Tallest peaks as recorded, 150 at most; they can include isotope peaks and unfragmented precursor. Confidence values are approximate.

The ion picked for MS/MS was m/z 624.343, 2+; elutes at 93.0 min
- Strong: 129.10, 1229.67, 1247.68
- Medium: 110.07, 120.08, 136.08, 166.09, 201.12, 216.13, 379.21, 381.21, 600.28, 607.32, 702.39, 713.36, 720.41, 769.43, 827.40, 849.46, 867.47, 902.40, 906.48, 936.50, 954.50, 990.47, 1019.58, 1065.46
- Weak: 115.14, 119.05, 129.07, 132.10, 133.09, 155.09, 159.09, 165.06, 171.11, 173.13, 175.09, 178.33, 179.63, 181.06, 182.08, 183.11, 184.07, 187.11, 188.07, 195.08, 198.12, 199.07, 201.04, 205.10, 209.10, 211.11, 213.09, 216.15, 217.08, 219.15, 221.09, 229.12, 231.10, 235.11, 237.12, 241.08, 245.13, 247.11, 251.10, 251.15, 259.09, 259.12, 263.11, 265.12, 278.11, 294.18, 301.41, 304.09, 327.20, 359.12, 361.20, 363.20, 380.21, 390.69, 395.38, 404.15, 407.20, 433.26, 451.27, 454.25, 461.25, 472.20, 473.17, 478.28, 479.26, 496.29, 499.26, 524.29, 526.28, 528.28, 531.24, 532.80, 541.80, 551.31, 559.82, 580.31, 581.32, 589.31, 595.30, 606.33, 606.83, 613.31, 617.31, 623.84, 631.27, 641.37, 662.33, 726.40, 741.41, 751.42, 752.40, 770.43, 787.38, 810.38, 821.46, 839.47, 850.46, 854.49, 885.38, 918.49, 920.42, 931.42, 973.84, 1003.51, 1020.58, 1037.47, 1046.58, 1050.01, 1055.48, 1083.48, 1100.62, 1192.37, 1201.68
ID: EVLHQIFSKF
ID confidence: 99%
Chemical formula: C60H90N14O15; Theoretical neutral mass: 1246.6710 Da; Share of listed intensity explained: 46%; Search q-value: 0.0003; Observed mass: 1246.671 Da; Order not shown by the fragments: none
Peak annotations:
* 110.07 = Imm-H
* 120.08 = Imm-F
* 166.09 = y1
* 201.12 = a2
* 211.11 = b2-H2O
* 229.12 = b2
* 294.18 = y2
* 363.20 = y3-H2O
* 379.21 = int(LHQ)
* 380.21 = int(LHQ)+i
* 381.21 = y3
* 451.27 = a4
* 461.25 = b4-H2O
* 478.28 = int(VLHQ)
* 479.26 = b4
* 526.28 = int(HQIF)
* 528.28 = y4
* 532.80 = b9-H2O²⁺
* 541.80 = b9²⁺
* 551.31 = y9-NH3²⁺
* 559.82 = y9²⁺
* 589.31 = b5-H2O
* 607.32 = b5
* 641.37 = y5
* 702.39 = b6-H2O
* 720.41 = b6
* 751.42 = y6-H2O
* 752.40 = y6-NH3
* 769.43 = y6
* 770.43 = y6+i
* 849.46 = b7-H2O
* 850.46 = b7-H2O+i
* 867.47 = b7
* 906.48 = y7
* 936.50 = b8-H2O
* 954.50 = b8
* 1019.58 = y8
* 1020.58 = y8+i
* 1100.62 = y9-H2O
* 1247.68 = prec
Another precursor seems to contribute: EEYNLRDYF, charge 2, m/z 624.78; its peaks: b2 259.09, y4 600.28, y5 713.36, y6 827.40, y7 990.47, b8 1083.48

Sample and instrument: The sample comes from Homo sapiens. Sample details: material: primary tumor tissue (large intestine); clinical group: colorectal adenocarcinoma; extract: HLA class I peptides (W6/32 immunoprecipitation). The spectra come from peptides that were not subjected to protease digestion. The data come from Orbitrap Ascend.